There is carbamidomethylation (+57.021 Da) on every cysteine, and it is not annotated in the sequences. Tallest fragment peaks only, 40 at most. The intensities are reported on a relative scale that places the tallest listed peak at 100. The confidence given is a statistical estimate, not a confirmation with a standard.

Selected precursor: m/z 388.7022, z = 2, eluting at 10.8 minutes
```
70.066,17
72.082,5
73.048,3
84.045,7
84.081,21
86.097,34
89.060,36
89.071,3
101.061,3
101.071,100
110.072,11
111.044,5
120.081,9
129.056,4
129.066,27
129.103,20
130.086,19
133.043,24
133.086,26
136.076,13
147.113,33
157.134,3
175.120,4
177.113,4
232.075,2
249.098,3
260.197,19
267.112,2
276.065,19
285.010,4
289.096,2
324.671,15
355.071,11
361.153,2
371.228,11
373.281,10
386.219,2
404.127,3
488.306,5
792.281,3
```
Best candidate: GACDILK
Confidence: 0.50
Not ruled out: GACDLLK, 0.50
The sequence fits with Ile and with Leu.
Annotation, assuming the first: imm K-NH3 = 84.081, imm L/I = 86.097, a2 = 101.071, b2 = 129.066, y1-H2O = 129.103, y1-NH3 = 130.086, imm C(cam) = 133.043, y1 = 147.113, internal-AC = 232.075, y2 = 260.197, internal-CD = 276.065, b3 = 289.096, y5²⁺ = 324.671, y3 = 373.281, b4 = 404.127, y4 = 488.306

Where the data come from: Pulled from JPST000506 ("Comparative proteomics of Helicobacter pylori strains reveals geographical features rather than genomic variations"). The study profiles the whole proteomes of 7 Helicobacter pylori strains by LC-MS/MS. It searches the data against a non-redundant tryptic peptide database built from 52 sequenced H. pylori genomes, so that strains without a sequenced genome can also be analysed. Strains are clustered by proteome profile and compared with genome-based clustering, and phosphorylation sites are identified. Sample conditions: organism: Helicobacter pylori. The enzyme used for digestion was trypsin.